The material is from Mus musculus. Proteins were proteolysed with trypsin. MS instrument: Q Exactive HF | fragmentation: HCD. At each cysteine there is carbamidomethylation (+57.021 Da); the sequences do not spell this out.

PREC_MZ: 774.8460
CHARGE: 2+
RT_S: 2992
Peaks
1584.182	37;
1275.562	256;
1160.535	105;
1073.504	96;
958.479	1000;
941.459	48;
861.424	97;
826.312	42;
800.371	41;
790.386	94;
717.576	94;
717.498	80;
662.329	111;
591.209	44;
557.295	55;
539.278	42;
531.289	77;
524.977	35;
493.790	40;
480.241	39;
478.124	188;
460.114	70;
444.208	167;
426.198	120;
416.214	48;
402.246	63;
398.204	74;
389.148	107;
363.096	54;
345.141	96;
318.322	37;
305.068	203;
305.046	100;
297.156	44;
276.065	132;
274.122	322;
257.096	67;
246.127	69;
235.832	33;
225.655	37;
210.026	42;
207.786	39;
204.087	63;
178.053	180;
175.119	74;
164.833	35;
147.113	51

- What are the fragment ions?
  y8: 958.479
b2: 274.122
y11: 1275.562
int CDSD: 478.124
int CD: 276.065
y5: 662.329
b3: 389.148
y10: 1160.535
y7: 861.424
y9: 1073.504
y6: 790.386
y4: 531.289
y1: 175.119
a2: 246.127
y3: 402.246
int CDS: 363.096
y8-NH3: 941.459
b5: 591.209
int PAQ: 297.156

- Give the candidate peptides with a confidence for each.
  ICDSDPAQMENIR
Estimated confidence: near certain

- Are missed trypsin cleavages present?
  It has none.